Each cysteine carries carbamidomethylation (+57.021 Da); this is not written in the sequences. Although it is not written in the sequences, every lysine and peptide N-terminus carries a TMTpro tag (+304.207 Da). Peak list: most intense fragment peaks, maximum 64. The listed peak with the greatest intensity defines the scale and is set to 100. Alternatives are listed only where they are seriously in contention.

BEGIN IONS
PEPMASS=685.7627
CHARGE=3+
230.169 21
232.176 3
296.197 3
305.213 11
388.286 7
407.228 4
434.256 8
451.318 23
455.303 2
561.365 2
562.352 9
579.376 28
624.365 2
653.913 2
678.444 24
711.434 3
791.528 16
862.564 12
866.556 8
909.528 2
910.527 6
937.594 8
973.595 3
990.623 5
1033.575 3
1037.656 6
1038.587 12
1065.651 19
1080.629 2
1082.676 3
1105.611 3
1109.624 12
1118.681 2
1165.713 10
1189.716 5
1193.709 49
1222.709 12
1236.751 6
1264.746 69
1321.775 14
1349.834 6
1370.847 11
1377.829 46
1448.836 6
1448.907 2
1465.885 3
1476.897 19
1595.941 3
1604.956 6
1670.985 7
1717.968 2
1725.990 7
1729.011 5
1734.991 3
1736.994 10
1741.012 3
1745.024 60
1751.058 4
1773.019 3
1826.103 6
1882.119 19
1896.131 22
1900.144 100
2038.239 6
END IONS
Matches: {"EKAQQALVQK": "secure, 99%"}
PTMs: only the fixed ones | Molecular formula: C73[13C]21H162N18[15N]6O25 | Calculated mass: 2054.2670 Da | Precursor mass error: -0.3 ppm | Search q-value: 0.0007 | Taxon: Rattus norvegicus
Interpreted peaks: cleaved tag = 305.213 | b1 = 434.256 | y1 = 451.318 | y2-H2O = 561.365 | y2-NH3 = 562.352 | y2 = 579.376 | b6-NH3^2+ = 624.365 | y3 = 678.444 | y4 = 791.528 | y5 = 862.564 | b2 = 866.556 | b3 = 937.594 | y6-NH3 = 973.595 | y6 = 990.623 | a4 = 1037.656 | b4 = 1065.651 | y7 = 1118.681 | a5 = 1165.713 | y8 = 1189.716 | b5 = 1193.709 | a6 = 1236.751 | b6 = 1264.746 | a7 = 1349.834 | b7 = 1377.829 | a8 = 1448.907 | b8 = 1476.897 | b9 = 1604.956

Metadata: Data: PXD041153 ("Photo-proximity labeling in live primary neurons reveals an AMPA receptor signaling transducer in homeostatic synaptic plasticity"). Source organism: Rattus norvegicus. Sample details: material: primary neurons. The protein sample was treated with trypsin for digestion. Spectrometer: Orbitrap Exploris 480. The peak lists were processed by MaxQuant, which moves fragments of known charge to their 1+ m/z.